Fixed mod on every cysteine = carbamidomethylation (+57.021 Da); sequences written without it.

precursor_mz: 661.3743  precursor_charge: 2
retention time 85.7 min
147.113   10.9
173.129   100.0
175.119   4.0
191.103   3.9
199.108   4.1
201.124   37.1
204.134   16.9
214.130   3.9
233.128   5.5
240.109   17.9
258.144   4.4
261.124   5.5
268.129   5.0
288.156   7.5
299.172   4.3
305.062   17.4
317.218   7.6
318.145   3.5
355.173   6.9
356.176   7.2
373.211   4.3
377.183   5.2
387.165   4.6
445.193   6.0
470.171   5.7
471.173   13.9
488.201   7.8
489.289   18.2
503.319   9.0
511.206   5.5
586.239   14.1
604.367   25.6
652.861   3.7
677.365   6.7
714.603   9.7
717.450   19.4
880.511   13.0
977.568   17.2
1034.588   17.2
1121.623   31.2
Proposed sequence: SLSGPYLTSVLGK
Confidence: confident, 99%
Precursor mass error: +3.9 ppm
Explained intensity: 69%
Cleavages seen: 10 of 12
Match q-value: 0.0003
Species: Mus musculus
Stretches of unproven order: S1-L2, S9-V10
Peaks accounted for:
147.113   10.9 y(1)
173.129   100.0 a(2)
175.119   4.0 ?
191.103   3.9 ?
199.108   4.1 ?
201.124   37.1 b(2)
204.134   16.9 y(2)
214.130   3.9 ?
233.128   5.5 int. PY-CO
240.109   17.9 ?
258.144   4.4 int. LSG
261.124   5.5 int. PY
268.129   5.0 ?
288.156   7.5 b(3)
299.172   4.3 ?
305.062   17.4 ?
317.218   7.6 y(3)
318.145   3.5 int. GPY
355.173   6.9 ?
356.176   7.2 ?
373.211   4.3 ?
377.183   5.2 ?
387.165   4.6 ?
445.193   6.0 ?
470.171   5.7 ?
471.173   13.9 ?
488.201   7.8 ?
489.289   18.2 y(9)++
503.319   9.0 y(5)
511.206   5.5 ?
586.239   14.1 ?
604.367   25.6 y(6)
652.861   3.7 p-NH3++
677.365   6.7 ?
714.603   9.7 ?
717.450   19.4 y(7)
880.511   13.0 y(8)
977.568   17.2 y(9)
1034.588   17.2 y(10)
1121.623   31.2 y(11)

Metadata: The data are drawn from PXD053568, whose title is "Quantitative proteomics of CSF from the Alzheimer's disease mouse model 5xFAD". Species of origin: Mus musculus. The sample: material: cerebrospinal fluid. Protease used: trypsin. Acquisition: HCD on Q Exactive HF.